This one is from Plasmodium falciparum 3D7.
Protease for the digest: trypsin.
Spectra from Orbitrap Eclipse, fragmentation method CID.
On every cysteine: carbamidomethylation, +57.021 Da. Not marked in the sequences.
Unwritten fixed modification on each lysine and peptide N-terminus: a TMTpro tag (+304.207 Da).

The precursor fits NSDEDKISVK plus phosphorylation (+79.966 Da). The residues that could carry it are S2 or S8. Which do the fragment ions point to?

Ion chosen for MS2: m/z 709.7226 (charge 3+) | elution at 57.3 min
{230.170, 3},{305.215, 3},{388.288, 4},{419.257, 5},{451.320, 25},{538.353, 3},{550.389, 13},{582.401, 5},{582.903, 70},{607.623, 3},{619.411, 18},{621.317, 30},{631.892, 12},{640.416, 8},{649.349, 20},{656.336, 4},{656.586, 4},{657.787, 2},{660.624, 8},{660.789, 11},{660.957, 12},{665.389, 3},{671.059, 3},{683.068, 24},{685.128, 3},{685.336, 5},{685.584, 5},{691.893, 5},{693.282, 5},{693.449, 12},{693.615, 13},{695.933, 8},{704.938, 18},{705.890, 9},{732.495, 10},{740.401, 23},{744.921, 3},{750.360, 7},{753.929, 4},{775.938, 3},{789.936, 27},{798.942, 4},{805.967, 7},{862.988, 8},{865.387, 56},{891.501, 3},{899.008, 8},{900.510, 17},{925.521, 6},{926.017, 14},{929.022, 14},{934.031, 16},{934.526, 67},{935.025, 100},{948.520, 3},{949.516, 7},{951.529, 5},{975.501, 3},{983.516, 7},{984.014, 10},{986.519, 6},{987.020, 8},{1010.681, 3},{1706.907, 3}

On the basis of b3 at 621.317, b6^2 at 649.349 and b5 at 865.387, the site that fits is S8, not S2. The modified site is S8, giving NSDEDKIS(+79.97)VK.

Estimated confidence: confident
Peak assignments: y1 451.320, y2 550.389, y5^2 631.892, y7^2 753.929, b1 419.257, b3 621.317, b4 750.360, b5 865.387, b6^2 649.349, b7^2 705.890, y3-98 619.411, y4-98 732.495, y5-98^2 582.903, y6-98^2 640.416, y7-98^2 704.938, y7-18^2 744.921, y9-98^2 805.967, b8-98^2 740.401, b9-98^2 789.936, cleaved tag 305.215